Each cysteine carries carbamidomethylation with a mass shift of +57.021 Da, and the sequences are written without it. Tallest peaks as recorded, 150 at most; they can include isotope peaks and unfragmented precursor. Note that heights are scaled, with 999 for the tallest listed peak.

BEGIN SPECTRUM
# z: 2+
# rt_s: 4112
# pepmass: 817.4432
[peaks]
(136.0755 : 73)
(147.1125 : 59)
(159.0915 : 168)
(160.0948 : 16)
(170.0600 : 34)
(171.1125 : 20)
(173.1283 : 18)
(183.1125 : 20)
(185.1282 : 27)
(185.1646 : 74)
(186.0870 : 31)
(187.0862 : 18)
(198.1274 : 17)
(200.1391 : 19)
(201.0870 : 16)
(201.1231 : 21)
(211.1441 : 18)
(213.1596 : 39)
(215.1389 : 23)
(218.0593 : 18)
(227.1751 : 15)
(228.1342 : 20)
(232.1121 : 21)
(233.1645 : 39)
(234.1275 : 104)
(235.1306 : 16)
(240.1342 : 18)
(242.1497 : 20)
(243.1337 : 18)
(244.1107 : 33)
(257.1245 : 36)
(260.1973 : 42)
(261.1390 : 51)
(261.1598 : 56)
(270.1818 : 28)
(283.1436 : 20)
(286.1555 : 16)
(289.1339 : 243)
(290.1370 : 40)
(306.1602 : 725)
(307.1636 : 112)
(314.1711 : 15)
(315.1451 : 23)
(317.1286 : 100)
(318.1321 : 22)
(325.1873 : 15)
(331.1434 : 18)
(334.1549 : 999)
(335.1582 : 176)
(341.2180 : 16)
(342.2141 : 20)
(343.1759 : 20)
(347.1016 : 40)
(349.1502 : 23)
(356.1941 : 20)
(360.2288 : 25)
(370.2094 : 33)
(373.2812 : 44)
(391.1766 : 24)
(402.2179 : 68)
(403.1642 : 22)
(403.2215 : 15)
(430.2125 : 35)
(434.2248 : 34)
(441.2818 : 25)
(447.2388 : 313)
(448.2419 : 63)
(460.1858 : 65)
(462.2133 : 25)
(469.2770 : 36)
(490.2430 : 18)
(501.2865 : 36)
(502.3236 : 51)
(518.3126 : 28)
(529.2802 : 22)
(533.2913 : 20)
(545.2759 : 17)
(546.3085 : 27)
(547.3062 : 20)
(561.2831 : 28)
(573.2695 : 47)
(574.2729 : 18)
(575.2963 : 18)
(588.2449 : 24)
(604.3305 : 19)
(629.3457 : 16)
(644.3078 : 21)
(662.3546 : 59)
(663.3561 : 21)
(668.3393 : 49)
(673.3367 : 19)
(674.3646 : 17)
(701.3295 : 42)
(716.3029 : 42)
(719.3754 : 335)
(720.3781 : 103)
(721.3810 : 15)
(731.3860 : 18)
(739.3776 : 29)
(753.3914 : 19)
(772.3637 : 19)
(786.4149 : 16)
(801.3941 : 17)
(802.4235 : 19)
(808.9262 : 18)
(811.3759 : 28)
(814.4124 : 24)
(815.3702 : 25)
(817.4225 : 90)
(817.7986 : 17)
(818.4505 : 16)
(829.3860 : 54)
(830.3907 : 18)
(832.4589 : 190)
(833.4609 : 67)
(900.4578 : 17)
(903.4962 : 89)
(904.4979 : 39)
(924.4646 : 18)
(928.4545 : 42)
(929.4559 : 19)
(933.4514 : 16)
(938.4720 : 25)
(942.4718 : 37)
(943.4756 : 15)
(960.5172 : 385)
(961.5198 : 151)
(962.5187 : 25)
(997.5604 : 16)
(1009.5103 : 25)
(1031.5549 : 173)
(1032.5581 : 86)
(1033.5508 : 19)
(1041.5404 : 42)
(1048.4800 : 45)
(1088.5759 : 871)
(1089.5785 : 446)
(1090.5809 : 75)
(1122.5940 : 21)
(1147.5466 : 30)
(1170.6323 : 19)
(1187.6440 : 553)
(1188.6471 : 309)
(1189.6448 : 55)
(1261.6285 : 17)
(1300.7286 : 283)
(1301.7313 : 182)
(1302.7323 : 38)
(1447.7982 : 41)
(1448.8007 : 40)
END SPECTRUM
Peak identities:
| m/z | ion |
|---|---|
| 334.1549 | b2 |
| 1088.5759 | y11 |
| 306.1602 | a2 |
| 1187.6440 | y12 |
| 1089.5785 | y11 isotope |
| 960.5172 | y9 |
| 719.3754 | y6 |
| 447.2388 | b3 |
| 1188.6471 | y12 isotope |
| 1300.7286 | y13 |
| 832.4589 | y7 |
| 1301.7313 | y13 isotope |
| 335.1582 | b2 isotope |
| 1031.5549 | y10 |
| 159.0915 | W immonium |
| 961.5198 | y9 isotope |
| 307.1636 | a2 isotope |
| 720.3781 | y6 isotope |
| 903.4962 | y8 |
| 1032.5581 | y10 isotope |
| 1090.5809 | y11 2nd isotope |
| 185.1646 | internal IV-CO |
| 833.4609 | y7 isotope |
| 460.1858 | internal IGCE |
| 448.2419 | b3 isotope |
| 662.3546 | y5 |
| 147.1125 | y1 |
| 261.1598 | internal FI |
| 1189.6448 | y12 2nd isotope |
| 502.3236 | y4 |
| 373.2812 | y3 |
| 260.1973 | y2 |
| 1447.7982 | y14 |
| 347.1016 | internal GCE |
| 1448.8007 | y14 isotope |
| 904.4979 | y8 isotope |
| 233.1645 | internal FI-CO |
| 213.1596 | internal IV |
| 1302.7323 | y13 2nd isotope |
| 257.1245 | internal GAGA |
| 186.0870 | internal GAG |
| 518.3126 | a4 |
| 270.1818 | internal IVG |
| 185.1282 | internal AI |
| 546.3085 | b4 |
| 962.5187 | y9 2nd isotope |
| 360.2288 | internal FIV |
| 215.1389 | internal EL-CO |
| 403.1642 | internal CEL |
| 663.3561 | y5 isotope |
| 242.1497 | internal GAI |
| 228.1342 | internal VGA |
| 171.1125 | internal IG |
| 802.4235 | b8 |
| 331.1434 | internal IGC |
| 731.3860 | b7 |
| 218.0593 | internal GC |
| 243.1337 | internal EL |
| 808.9262 | precursor-NH3 2+ |
| 674.3646 | b6 |
| 341.2180 | internal IVGA |
| 160.0948 | W immonium isotope |
| 721.3810 | y6 2nd isotope |
| 227.1751 | internal LL |
Best candidate: WFIVGAGAIGCELLK [0.99]
Calculated mass: 1632.8698 Da; Mass error: +1.3 ppm; Intensity explained: 76%; Bonds covered: 14 of 14; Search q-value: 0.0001; Source protein: E1 ubiquitin-activating enzyme (Uba1, Q8T0L3); Residues: 607-621; Neutral mass: 1632.872 Da; Order taken from the database: none

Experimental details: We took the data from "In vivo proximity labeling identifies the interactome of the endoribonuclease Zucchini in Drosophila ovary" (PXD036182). In terms of species, the sample is from Drosophila melanogaster. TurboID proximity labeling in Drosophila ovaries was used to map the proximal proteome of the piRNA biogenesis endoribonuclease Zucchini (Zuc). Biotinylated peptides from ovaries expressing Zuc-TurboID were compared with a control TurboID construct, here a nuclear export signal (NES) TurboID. Conditions of this sample: material: ovary; genotype: transgenic Zucchini-TurboID; treatment: bait: Zucchini-TurboID; extract: streptavidin-enriched biotinylated peptides. Protease used: trypsin. Precursors were fragmented using HCD; instrument: Orbitrap Eclipse.